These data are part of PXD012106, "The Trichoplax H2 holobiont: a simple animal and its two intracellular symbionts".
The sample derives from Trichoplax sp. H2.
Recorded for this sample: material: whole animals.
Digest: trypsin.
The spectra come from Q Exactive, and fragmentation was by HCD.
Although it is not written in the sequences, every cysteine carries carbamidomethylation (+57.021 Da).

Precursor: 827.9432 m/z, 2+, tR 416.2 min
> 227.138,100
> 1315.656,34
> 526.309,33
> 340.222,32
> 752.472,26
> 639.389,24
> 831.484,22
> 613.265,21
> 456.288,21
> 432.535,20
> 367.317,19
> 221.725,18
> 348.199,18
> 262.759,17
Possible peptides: {"(ac)-ALLDDADFIITHIR": 0.90}
Mods: acetylation on the N-terminus
Molecular formula: C75H119N19O23
Error: -0.5 ppm
Matched intensity: 62%
Backbone bonds with an ion: 5 of 13
Neutral mass: 1653.872 Da
Stretches of unproven order: A1-L2, D4-F8, T11-R14
Peak assignments:
| m/z | ion |
|---|---|
| 227.138 | b2 |
| 1315.656 | y11 |
| 526.309 | y4 |
| 340.222 | b3 |
| 752.472 | y6 |
| 639.389 | y5 |